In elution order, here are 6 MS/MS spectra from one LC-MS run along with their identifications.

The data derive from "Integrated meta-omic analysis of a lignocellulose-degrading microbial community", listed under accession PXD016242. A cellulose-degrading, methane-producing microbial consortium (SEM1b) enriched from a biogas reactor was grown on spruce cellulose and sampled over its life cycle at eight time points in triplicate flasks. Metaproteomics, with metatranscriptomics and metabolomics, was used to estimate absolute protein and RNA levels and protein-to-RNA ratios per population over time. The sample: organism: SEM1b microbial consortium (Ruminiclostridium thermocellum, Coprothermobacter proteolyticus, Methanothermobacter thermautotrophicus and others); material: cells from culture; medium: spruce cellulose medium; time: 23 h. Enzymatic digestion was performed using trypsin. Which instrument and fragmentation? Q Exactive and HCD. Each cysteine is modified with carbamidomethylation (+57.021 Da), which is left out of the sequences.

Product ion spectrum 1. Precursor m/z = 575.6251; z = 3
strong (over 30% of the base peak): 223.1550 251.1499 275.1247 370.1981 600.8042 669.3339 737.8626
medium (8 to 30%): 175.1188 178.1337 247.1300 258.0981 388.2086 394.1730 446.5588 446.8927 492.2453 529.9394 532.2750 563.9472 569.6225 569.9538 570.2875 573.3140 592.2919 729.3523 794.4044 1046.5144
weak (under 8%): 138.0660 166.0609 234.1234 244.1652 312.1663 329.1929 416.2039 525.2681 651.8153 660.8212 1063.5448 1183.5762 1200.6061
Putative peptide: HLHHHGGYGRPFPGR [firm]
PTMs: none | Theoretical neutral mass: 1723.8556 Da | From protein: Aminotransferase class V (TEPIRE1_1470, F4LUX8) | Neutral mass: 1723.853 Da
Peak assignments: y1 175.1188 | a2 223.1550 | HH-CO internal 247.1300 | b2 251.1499 | HH internal 275.1247 | y3-NH3 312.1663 | y3 329.1929 | b3-H2O 370.1981 | b3 388.2086 | y12+++ 446.5588 | y12+++ iso1 446.8927 | y13+++ 492.2453 | b4 525.2681 | y14+++ 529.9394 | y10++ 532.2750 | precursor-H2O+++ 569.6225 | precursor-NH3+++ 569.9538 | precursor-NH3+++ iso1 570.2875 | y5 573.3140 | y11-NH3++ 592.2919 | y11++ 600.8042 | y12-NH3++ 660.8212 | y12++ 669.3339 | y13-NH3++ 729.3523 | y13++ 737.8626 | y14++ 794.4044 | y10-NH3 1046.5144 | y10 1063.5448 | y11-NH3 1183.5762 | y11 1200.6061

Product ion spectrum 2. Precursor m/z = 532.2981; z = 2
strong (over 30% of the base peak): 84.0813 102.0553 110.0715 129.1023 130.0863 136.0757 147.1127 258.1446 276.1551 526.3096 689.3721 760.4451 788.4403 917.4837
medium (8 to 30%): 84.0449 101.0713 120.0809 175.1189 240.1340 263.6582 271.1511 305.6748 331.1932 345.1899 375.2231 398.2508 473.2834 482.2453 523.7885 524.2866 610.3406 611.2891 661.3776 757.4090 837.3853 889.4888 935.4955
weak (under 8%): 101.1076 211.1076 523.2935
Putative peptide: RLQQYVEK [firm]
PTMs: none | Theoretical neutral mass: 1062.5822 Da | From protein: DUF1911 domain-containing protein (Cthe_2010, A3DGZ5) | Neutral mass: 1062.582 Da
Peak assignments: imm E-H2O 84.0449 | imm K-NH3 84.0813 | imm Q 101.0713 | imm K 101.1076 | imm E 102.0553 | y1-H2O 129.1023 | y1-NH3 130.0863 | imm Y 136.0757 | y1 147.1127 | y2-H2O 258.1446 | b4++ 263.6582 | y2 276.1551 | b5++ 345.1899 | y3 375.2231 | b3 398.2508 | precursor-H2O++ 523.2935 | precursor-NH3++ 523.7885 | precursor-NH3++ iso1 524.2866 | b4 526.3096 | a5 661.3776 | b5 689.3721 | a6 760.4451 | b6 788.4403 | a7 889.4888 | b7 917.4837
Apparently also in the isolation window: RNPNEPEFHQAVR [z=3] - y1 175.1189 | b2 271.1511 | y4 473.2834 | b4 482.2453 | y5 610.3406 | b5 611.2891 | y6 757.4090 | b7 837.3853

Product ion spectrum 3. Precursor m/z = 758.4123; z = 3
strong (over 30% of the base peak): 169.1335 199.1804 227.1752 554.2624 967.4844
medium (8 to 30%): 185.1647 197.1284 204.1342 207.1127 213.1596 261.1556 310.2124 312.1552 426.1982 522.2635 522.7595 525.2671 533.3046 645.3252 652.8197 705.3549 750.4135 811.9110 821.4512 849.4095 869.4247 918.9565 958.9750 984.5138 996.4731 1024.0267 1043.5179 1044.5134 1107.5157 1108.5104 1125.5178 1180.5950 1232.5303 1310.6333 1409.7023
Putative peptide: LLLPVDNVVGKEFSNDTERK [firm]
PTMs: none | Theoretical neutral mass: 2272.2063 Da | From protein: Phosphoglycerate kinase (pgk, A3DBQ0) | Neutral mass: 2272.215 Da
Peak assignments: PV-CO internal 169.1335 | PV internal 197.1284 | a2 199.1804 | b2 227.1752 | LPV internal 310.2124 | PVD internal 312.1552 | PVDN internal 426.1982 | PVDNV internal 525.2671 | y4 533.3046 | y9-H2O++ 554.2624 | y17+++ 645.3252 | y12++ 705.3549 | y14++ 811.9110 | y7 849.4095 | y15++ 869.4247 | y16++ 918.9565 | y17-NH3++ 958.9750 | y17++ 967.4844 | y8 996.4731 | y18++ 1024.0267 | y9-H2O 1107.5157 | y9-H2O iso1 1108.5104 | y9 1125.5178 | y11 1310.6333 | y12 1409.7023

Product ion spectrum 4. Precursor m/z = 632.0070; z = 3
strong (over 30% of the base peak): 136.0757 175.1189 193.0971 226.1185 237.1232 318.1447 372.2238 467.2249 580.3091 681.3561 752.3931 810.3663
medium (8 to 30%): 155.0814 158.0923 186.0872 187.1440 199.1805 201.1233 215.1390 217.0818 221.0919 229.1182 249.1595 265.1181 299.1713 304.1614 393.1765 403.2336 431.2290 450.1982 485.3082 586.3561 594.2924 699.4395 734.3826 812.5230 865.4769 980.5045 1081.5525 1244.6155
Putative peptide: TYQLGQDFEILTLPQK [good]
PTMs: none | Theoretical neutral mass: 1892.9884 Da | From protein: Probable glycine dehydrogenase (decarboxylating) subunit 1 (gcvPA, B5Y9D4) | Neutral mass: 1892.999 Da
Peak assignments: imm Y 136.0757 | a2 237.1232 | b2 265.1181 | QLG internal 299.1713 | y3 372.2238 | b3 393.1765 | y4 485.3082 | y5 586.3561 | y6 699.4395 | y7 812.5230

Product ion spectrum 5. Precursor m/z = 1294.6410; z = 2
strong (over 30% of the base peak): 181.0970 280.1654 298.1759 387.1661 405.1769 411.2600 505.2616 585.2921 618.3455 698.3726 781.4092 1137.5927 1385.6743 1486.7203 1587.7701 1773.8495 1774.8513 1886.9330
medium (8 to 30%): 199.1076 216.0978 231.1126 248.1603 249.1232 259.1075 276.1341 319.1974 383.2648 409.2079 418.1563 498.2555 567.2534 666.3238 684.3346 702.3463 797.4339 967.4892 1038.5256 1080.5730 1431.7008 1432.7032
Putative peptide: EFQPTVIWTTPSYAWYLGETAK [firm]
PTMs: none | Theoretical neutral mass: 2587.2635 Da | From protein: Phenylacetate--CoA ligase (Cthe_2792, A3DJ62) | Neutral mass: 2587.267 Da
Peak assignments: PT-H2O internal 181.0970 | PT internal 199.1076 | a2 249.1232 | b2-H2O 259.1075 | FQ internal 276.1341 | PTV-H2O internal 280.1654 | PTV internal 298.1759 | y3 319.1974 | b3-H2O 387.1661 | b3 405.1769 | PTVI internal 411.2600 | y5 505.2616 | y6 618.3455 | b6-H2O 684.3346 | b6 702.3463 | y7 781.4092 | y8 967.4892 | y9 1038.5256 | y12 1385.6743 | y13 1486.7203 | y14 1587.7701 | y15 1773.8495 | y15 iso1 1774.8513 | y16 1886.9330

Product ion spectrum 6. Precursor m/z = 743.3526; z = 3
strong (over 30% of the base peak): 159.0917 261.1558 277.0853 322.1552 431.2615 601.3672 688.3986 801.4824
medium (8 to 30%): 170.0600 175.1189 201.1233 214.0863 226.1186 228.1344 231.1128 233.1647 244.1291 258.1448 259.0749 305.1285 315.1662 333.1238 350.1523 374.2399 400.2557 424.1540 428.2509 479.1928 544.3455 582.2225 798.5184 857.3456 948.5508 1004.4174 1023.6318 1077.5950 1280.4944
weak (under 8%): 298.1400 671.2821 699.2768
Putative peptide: WYEGYTGFM(ox)EFLSGLGINK [firm]
PTMs: oxidation on M9 | Theoretical neutral mass: 2227.0296 Da | From protein: Lipoprotein (Cthe_1098, A3DEF1) | Neutral mass: 2227.036 Da
Peak assignments: imm W 159.0917 | LS internal 201.1233 | IN internal 228.1344 | y2-NH3 244.1291 | LSG internal 258.1448 | M(ox)E-H2O internal 259.0749 | y2 261.1558 | M(ox)E internal 277.0853 | SGLG internal 315.1662 | a2 322.1552 | b2 350.1523 | y3 374.2399 | FM(ox)E internal 424.1540 | y4 431.2615 | b3 479.1928 | y5 544.3455 | y6 601.3672 | a5 671.2821 | y7 688.3986 | b5 699.2768 | y8 801.4824 | b7 857.3456 | y9 948.5508 | b8 1004.4174 | y10 1077.5950 | b10 1280.4944